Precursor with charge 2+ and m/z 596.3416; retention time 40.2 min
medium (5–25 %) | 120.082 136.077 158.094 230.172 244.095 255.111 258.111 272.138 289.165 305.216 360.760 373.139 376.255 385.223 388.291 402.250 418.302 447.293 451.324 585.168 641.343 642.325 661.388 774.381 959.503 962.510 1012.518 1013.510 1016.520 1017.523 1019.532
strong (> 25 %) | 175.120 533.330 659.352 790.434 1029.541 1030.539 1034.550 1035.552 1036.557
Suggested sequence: [TMTpro]-IDQEINR [50%] or [TMTpro]-LDQEINR [50%]
These differ only by I and L, which have the same mass.
Fragment assignments for the first candidate: y5 at 659.352 | y1 at 175.120 | b4 at 790.434 | b2 at 533.330 | y2-17 at 272.138 | b3 at 661.388 | y3 at 402.250 | whole tag at 305.216 | y1-17 at 158.094 | DQE internal at 373.139 | b1 at 418.302 | y2 at 289.165 | y6 at 774.381 | y5-17 at 642.325 | DQ internal at 244.095 | y3-17 at 385.223 | y5-18 at 641.343 | QE internal at 258.111

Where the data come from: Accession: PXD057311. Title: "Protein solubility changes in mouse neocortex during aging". The sample originates from Mus musculus. Protein digestion was performed with trypsin. Spectra were recorded on Orbitrap Exploris 480 using HCD fragmentation.